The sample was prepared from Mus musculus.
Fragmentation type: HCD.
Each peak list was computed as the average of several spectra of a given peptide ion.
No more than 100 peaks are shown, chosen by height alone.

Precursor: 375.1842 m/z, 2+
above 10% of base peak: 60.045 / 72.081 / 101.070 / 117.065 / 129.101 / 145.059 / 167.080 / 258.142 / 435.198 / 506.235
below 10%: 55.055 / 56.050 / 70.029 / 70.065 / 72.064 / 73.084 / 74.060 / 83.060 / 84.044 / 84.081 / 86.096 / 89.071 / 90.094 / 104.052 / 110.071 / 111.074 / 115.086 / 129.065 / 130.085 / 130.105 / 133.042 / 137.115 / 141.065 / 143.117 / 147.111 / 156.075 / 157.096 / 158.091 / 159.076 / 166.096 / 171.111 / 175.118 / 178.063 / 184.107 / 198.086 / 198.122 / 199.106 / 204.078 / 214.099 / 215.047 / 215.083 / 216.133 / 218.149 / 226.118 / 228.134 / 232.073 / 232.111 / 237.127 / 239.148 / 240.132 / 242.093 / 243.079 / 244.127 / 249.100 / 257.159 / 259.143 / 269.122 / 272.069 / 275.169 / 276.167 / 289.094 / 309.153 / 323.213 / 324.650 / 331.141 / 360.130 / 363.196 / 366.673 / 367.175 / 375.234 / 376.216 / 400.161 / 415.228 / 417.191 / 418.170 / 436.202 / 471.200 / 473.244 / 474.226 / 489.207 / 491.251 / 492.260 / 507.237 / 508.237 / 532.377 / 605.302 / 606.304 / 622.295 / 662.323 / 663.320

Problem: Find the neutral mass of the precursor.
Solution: 748.354 Da, obtained as 2 × (m/z − 1.00728).

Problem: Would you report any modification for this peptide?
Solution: The answer is yes: carbamidomethylation on C5.

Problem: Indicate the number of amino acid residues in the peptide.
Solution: Its length is 7 residues.

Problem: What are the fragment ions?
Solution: 72.081 immonium V | 506.235 y4 | 60.045 a1 | 129.101 y1-H2O | 117.065 a2 | 145.059 b2 | 435.198 y3 | 258.142 y2-NH3 | 101.070 immonium Q | 275.169 y2 | 232.073 internal AC(+57.02) | 257.159 y2-H2O | 507.237 y4 isotope | 84.081 immonium K-NH3 | 605.302 y5 | 289.094 internal C(+57.02)Q | 84.044 immonium Q-NH3 | 244.127 b3 | 147.111 y1 | 662.323 y6 | 133.042 immonium C(cam) | 157.096 internal GV | 360.130 internal AC(+57.02)Q | 130.085 y1-NH3 | 171.111 internal VA | 73.084 immonium V isotope | 143.117 internal VA-CO | 489.207 y4-NH3 | 418.170 y3-NH3 | 276.167 y2 isotope | 436.202 y3 isotope | 508.237 y4 2nd isotope | 331.141 internal VAC(+57.02) | 663.320 y6 isotope | 259.143 y2-NH3 isotope | 204.078 internal AC(+57.02)-CO | 226.118 b3-H2O | 606.304 y5 isotope | 417.191 y3-H2O | 130.105 y1-H2O isotope | 216.133 a3 | 228.134 internal GVA

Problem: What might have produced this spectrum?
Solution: SGVAC(+57.02)QK
Probability: 99%
Not ruled out: none close

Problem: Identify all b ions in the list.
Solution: b2 and b3.

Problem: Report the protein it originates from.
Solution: Plasminogen (Plg, P20918), residues 120 to 126.

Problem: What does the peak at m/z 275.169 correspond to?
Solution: Assignment for m/z 275.169: y2, i.e. the last 2 residues (QK), charge 1+.

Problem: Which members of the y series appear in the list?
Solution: y1, y2, y3, y4, y5 and y6.